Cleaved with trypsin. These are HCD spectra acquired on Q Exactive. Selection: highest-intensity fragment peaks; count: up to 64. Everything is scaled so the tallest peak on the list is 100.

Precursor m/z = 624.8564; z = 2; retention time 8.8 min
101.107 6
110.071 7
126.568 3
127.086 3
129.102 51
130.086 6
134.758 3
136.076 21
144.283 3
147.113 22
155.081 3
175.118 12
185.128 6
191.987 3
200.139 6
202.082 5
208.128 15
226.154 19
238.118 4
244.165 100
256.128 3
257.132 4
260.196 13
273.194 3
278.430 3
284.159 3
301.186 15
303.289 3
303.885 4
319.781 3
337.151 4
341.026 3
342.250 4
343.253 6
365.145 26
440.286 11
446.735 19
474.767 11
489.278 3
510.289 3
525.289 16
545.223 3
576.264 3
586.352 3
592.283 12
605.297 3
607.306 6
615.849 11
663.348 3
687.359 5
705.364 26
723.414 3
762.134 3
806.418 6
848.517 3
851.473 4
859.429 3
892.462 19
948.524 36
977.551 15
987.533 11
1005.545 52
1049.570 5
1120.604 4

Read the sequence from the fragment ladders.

The precursor appears at m/z 624.8564 with charge 2+; its neutral mass is 1247.698 Da.

y series, C-terminal residue first, counted from water plus a proton (19.018):
y1 147.113: +128.095 = K
y2 244.165: +97.052 = P
y ion 586.352: +342.187 = perhaps R + W (order unknown)
y ion 723.414: +137.062 = H
y ion 851.473: +128.059 = perhaps Q, or A + G (order unknown)
y ion 948.524: +97.051 = P
y ion 1049.570: +101.046 = T
y ion 1120.604: +71.034 = A
Going from the last y ion to the whole peptide (MH+): 128.10 = K

b-ion series, N-terminus onward, starting at 1.007 (a proton):
b2 200.139: +199.132 = perhaps A + K (order unknown)
b3 301.186: +101.047 = T
b ion 892.462: +591.276 = an unresolved gap
b ion 1005.545: +113.083 = L/I
Interval from the last b ion to the full peptide (MH+ less H2O): 225.15 = perhaps K + P (order unknown)

Across the two ladders, b 892.462 to the complement of y 586.352: 229.10 = perhaps Q + T (order unknown)

From these steps alone: KATP[128.059 Da]H[229.10 Da]LPK. Each L may be isoleucine.

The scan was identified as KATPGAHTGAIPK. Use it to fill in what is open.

128.059 = GA (calculated 128.059)
229.10 = TGA (calculated 229.106)
Calculated mass 1247.699 Da; observed 1247.698 Da.

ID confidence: 0.99
Peak assignments:
101.107: a1+
110.071: imm H
127.086: int. PG-CO
129.102: y1-H2O+
130.086: y1-NH3+
147.113: y1+
155.081: int. PG
185.128: int. AI
200.139: b2+
226.154: y2-H2O+
238.118: int. TPG-H2O
244.165: y2+
256.128: int. TPG
273.194: a3+
284.159: b3-NH3+
301.186: b3+
446.735: b10++
474.767: y10++
525.289: y11++
586.352: y6+
615.849: precursor-H2O++
723.414: y7+
851.473: y9+
892.462: b10+
948.524: y10+
977.551: a11+
987.533: b11-H2O+
1005.545: b11+
1049.570: y11+
1120.604: y12+